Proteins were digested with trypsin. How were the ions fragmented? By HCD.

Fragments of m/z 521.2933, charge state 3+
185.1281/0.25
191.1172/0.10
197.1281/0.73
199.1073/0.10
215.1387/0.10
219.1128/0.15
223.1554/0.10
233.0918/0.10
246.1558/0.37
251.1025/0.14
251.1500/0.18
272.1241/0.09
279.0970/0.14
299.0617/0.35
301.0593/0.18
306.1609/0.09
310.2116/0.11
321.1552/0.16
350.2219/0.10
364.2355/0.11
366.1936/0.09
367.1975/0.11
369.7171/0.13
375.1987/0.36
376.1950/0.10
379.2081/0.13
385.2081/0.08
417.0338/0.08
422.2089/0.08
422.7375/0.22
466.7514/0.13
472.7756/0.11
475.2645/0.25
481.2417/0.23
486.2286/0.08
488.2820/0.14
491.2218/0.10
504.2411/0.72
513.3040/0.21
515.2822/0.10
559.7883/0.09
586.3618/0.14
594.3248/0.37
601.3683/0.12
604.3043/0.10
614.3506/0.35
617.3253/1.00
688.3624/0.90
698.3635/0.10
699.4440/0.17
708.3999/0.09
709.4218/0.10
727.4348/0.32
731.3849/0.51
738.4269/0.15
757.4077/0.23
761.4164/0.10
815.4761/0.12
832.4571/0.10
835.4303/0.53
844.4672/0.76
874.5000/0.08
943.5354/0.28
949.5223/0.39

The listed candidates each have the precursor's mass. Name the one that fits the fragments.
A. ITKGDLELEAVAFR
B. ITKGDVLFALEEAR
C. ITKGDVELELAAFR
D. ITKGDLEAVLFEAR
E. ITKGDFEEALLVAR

Which one? B, ITKGDVLFALEEAR. How many b and y ions does each candidate match? 4 for A, 11 for B, 3 for C, 6 for D and 3 for E.

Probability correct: 0.99
Peaks accounted for: 185.13 is internal AL | 191.12 is internal FA-CO | 197.13 is b2-H2O | 215.14 is b2 | 219.11 is internal FA | 246.16 is y2 | 272.12 is internal GDV | 375.20 is y3 | 385.21 is internal GDVL | 486.23 is y4-H2O | 504.24 is y4 | 515.28 is b5 | 614.35 is b6 | 617.33 is y5 | 688.36 is y6 | 699.44 is a7 | 709.42 is b7-H2O | 727.43 is b7 | 835.43 is y7 | 874.50 is b8